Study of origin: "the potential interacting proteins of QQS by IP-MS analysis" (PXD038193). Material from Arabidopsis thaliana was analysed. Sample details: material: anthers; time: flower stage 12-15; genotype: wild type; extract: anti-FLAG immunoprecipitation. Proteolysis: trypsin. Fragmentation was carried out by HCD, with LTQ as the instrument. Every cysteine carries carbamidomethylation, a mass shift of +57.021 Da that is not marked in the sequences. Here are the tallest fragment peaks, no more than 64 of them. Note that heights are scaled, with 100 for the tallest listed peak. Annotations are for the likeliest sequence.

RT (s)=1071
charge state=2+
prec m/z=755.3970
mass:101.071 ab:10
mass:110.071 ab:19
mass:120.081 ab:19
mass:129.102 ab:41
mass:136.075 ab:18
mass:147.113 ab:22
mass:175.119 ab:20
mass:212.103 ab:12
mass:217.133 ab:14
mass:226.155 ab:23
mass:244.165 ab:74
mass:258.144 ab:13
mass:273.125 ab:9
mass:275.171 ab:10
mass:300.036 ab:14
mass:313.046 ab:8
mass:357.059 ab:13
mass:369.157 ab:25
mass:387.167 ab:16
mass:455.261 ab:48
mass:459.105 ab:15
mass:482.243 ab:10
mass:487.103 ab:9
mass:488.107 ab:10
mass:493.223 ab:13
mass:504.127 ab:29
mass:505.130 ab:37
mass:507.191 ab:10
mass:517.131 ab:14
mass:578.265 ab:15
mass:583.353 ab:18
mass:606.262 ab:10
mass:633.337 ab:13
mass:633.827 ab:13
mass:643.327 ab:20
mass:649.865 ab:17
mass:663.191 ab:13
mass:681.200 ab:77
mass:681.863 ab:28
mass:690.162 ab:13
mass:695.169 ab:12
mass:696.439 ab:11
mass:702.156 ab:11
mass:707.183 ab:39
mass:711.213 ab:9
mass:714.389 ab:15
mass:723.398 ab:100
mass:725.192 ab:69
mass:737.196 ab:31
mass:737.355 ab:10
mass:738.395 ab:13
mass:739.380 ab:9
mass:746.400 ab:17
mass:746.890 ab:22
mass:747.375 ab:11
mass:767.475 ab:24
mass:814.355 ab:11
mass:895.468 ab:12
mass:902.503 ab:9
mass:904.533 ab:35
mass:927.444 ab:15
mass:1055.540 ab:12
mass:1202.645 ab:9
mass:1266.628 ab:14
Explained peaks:
y1 +K: 147.11
y2 +P: 244.17
y4 +PN: 455.26
y5 +K: 583.35
y6 +L: 696.44
y7 +A: 767.48
y8 +H: 904.53
y11²⁺ +DM(ox)V: 633.34
y12²⁺ +P: 681.86
b4: 507.19
b5 +V: 606.26
b7 +HA: 814.36
b8 +L: 927.44
b9 +K: 1055.54
b11 +PN: 1266.63
y1-H2O: 129.10
y2-H2O: 226.16
y12-CH4SO²⁺: 649.87
a2: 217.13
a5: 578.27
parent-CH4SO²⁺: 723.40
parent-NH3²⁺: 746.89
imm. H: 110.07
imm. F: 120.08
Assignment: FPDM(ox)VHALKPNPK (99%)
Formula: C69H108N18O18S; Error: -1.0 ppm; Bond coverage: 10 of 12; Neutral mass: 1508.779 Da; Order not fixed by the main ion series: D3-M4, P10-N11